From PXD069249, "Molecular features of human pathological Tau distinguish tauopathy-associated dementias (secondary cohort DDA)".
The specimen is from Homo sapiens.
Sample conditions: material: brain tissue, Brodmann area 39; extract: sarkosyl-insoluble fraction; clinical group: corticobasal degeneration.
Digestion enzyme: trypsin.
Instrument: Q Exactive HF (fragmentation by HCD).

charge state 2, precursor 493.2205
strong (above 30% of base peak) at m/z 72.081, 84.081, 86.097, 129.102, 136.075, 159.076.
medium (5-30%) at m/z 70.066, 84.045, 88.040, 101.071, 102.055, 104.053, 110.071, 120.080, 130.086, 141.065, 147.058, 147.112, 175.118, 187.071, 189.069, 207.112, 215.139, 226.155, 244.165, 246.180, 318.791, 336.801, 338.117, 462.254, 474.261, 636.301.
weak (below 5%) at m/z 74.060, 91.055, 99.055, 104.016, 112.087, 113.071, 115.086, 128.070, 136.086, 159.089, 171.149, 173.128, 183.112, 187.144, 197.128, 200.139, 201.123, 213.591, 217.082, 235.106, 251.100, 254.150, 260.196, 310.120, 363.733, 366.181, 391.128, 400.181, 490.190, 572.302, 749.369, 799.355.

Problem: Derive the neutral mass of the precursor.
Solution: 984.426 Da. Working: subtract the proton mass 1.00728 from the m/z, then multiply by 2.

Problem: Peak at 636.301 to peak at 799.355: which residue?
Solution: The observed gap, 163.054, agrees with the residue mass of tyrosine (Y), 163.063.

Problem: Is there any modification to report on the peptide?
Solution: Yes, this peptide has propionamide on C4.

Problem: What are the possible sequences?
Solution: DAYC(+71.04)SEVK (0.98)

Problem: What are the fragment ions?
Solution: 72.08 -> V immonium | 84.05 -> E-18 immonium | 84.08 -> K-17 immonium | 88.04 -> a1 | 102.06 -> E immonium | 129.10 -> y1-18 | 130.09 -> y1-17 | 136.08 -> Y immonium | 147.11 -> y1 | 159.08 -> a2 | 187.07 -> b2 | 246.18 -> y2 | 391.13 -> internal C(+71.04)SE | 400.18 -> y6^2 | 462.25 -> y4 | 636.30 -> y5 | 799.36 -> y6

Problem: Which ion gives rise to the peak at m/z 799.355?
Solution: Peak m/z 799.355 -> y6: the last 6 residues (YCSEVK), charge 1+.

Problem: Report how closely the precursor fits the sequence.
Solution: Calculation gives m/z 493.2184, hence an error of +4.3 ppm.